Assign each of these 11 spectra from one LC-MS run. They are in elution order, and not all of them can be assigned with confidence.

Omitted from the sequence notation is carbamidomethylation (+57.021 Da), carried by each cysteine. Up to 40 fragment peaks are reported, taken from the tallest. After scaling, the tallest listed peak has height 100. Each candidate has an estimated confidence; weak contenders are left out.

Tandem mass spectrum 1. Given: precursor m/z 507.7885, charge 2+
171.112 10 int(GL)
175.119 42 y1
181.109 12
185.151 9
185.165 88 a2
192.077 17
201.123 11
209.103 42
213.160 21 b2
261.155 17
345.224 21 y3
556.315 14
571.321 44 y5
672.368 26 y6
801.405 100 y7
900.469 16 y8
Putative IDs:
1. LVETPEGLR picked at isotope +1 - near certain, 99%
Calculated monoisotopic mass: 1012.5553 Da; Share of listed intensity explained: 75%; Protein match: Probable oxidoreductase (PA0840, Q9I5A0); Residues the ladder does not order: P5-E6, G7-L8

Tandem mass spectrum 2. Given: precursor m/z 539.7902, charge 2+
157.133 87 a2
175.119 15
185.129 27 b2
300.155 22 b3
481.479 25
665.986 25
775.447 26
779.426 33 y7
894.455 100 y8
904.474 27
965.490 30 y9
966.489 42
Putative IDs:
1. LADASIPIEK with a sodium ion in place of a proton (+21.982 Da) (unlocalised) - toss-up, 40%

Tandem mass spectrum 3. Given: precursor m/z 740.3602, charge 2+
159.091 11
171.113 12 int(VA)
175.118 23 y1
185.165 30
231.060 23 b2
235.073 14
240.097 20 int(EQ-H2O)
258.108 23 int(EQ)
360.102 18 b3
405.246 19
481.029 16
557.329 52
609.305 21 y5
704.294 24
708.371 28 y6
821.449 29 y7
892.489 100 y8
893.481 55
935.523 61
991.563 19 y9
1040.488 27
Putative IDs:
1. DDEQVALVEAYAR picked at isotope +1 - near certain, 99%
Calculated monoisotopic mass: 1477.7049 Da; Share of listed intensity explained: 50%; Protein match: aconitate hydratase (PA0794, Q9I5E4); Residues the ladder does not order: E9-A12

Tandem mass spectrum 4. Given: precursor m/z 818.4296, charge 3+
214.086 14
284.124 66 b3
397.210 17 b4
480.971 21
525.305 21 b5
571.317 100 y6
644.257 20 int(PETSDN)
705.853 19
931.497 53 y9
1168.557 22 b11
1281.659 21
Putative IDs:
1. PGEIKPETSDNLQLFVNPGAAQK - very likely, 90%
Calculated monoisotopic mass: 2452.2598 Da; Share of listed intensity explained: 80%; Protein match: ABC transporter substrate-binding protein (PA3836, Q9HXG8); Residues the ladder does not order: P1-E3, P6-N11, L12-L14, F15-N17, P18-K23

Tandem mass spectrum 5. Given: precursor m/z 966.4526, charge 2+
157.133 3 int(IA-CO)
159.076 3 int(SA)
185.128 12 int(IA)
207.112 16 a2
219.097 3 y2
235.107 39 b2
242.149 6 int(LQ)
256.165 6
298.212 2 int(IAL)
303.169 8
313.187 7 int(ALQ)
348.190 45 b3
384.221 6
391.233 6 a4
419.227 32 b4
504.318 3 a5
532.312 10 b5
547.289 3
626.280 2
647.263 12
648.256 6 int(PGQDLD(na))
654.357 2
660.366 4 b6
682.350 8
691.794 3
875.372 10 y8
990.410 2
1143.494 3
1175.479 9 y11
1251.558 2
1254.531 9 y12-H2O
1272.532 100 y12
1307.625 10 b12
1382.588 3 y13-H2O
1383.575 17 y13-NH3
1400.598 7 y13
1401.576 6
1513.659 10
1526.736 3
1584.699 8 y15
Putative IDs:
1. AYIALQPGQDLDFATSAE and a sodium ion in place of a proton (+21.982 Da), position not fixed by the fragments - very likely, 90%
Protein match: Large ribosomal subunit protein uL23 (rplW, Q9HWD7)

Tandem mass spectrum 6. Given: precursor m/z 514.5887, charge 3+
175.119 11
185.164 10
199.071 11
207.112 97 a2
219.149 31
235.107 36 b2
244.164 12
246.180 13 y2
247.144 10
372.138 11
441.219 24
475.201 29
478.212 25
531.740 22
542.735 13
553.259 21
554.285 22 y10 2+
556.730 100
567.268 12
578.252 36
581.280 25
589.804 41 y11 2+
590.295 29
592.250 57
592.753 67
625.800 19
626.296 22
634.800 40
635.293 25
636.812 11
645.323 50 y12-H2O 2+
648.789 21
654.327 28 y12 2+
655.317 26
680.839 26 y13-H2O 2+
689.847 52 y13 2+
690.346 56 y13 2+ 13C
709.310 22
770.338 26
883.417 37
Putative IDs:
1. YAEAPSNIVEALVK with a calcium ion in place of two protons (+37.947 Da); the site is not settled - toss-up, 40%

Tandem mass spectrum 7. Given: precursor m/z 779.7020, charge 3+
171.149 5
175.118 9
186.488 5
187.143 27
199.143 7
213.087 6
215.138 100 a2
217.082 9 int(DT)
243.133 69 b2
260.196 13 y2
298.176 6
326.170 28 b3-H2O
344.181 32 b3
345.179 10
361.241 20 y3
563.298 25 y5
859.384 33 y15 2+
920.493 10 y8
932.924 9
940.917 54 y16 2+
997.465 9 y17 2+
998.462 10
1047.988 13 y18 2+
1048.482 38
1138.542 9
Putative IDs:
1. IETLYTNDIDCGPFISDTLK with a sodium ion in place of a proton (+21.982 Da); the site is not settled - toss-up, 40%

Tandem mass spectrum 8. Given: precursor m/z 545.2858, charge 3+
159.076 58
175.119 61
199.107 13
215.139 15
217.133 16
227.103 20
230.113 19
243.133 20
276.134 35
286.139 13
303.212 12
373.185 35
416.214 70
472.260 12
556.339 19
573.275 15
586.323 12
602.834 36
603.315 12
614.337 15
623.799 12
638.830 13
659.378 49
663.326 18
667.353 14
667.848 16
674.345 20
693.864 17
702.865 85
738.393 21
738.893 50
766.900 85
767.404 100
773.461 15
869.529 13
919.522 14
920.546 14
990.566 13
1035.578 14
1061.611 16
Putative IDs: none found

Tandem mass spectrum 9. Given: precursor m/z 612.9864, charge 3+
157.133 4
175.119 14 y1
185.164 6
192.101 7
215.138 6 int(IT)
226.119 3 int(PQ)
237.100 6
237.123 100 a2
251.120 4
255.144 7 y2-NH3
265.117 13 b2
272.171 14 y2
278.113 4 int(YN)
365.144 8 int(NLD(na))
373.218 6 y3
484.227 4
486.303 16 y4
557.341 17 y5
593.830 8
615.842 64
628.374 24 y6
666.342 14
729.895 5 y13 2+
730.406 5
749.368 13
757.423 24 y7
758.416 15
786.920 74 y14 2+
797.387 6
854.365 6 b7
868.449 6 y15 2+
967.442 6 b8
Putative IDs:
1. TYNLDPQLLEAAITPR with a sodium ion in place of a proton (+21.982 Da); the site is not settled - very likely, 90%
Protein match: UDP-2-acetamido-2-deoxy-3-oxo-D-glucuronate aminotransferase (wbpE, Q9HZ76)

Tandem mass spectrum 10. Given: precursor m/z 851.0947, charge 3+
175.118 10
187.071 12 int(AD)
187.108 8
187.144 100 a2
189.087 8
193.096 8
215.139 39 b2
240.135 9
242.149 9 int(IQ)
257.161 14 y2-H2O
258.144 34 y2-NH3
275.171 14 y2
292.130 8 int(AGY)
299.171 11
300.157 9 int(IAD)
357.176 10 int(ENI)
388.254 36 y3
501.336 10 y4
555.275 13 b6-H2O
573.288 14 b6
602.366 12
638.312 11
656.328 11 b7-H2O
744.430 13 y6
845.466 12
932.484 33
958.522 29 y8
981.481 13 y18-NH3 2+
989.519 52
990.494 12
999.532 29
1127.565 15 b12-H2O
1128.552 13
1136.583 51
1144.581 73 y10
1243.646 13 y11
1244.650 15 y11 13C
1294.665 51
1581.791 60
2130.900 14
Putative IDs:
1. TIADATTLTEAGYVGEDVENIIQK - very likely, 90%
Calculated monoisotopic mass: 2550.2701 Da; Share of listed intensity explained: 55%; Protein match: ATP-dependent Clp protease ATP-binding subunit ClpX (clpX, Q9I2U0); Termini: one end was not made by the enzyme; Residues the ladder does not order: T1-I2, A3-T6, T7-Y13, G15-E16, D17-V18, E19-N20, Q23-K24

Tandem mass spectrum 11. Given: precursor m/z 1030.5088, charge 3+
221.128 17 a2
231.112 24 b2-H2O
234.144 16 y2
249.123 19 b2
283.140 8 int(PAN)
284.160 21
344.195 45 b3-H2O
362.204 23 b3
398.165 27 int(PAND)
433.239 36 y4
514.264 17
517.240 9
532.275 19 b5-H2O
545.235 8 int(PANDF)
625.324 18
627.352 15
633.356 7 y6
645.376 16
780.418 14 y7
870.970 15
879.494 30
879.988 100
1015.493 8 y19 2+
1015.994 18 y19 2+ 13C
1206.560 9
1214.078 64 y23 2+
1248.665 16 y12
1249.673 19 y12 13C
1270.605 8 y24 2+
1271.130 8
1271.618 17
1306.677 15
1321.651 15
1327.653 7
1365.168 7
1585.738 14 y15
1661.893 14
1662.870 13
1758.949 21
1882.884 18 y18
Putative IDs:
1. FTLSTLPANDFPTVEEGPGSLNFSIAQSK + a sodium ion in place of a proton (+21.982 Da) (site open) - toss-up, 40%

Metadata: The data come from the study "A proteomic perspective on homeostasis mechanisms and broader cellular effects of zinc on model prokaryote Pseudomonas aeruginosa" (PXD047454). The sample was sourced from Pseudomonas aeruginosa PAO1. Proteomic study of how zinc availability affects Pseudomonas aeruginosa, comparing cultures grown in M9 minimal medium with or without 14.2 µM added Zn2+. Strain MPAO1 and a cntM knockout unable to make the zinc-complexing metabolite pseudopaline were used, with biological triplicates analysed by both DDA and DIA. The protease used was trypsin. For these measurements the instrument was Q Exactive.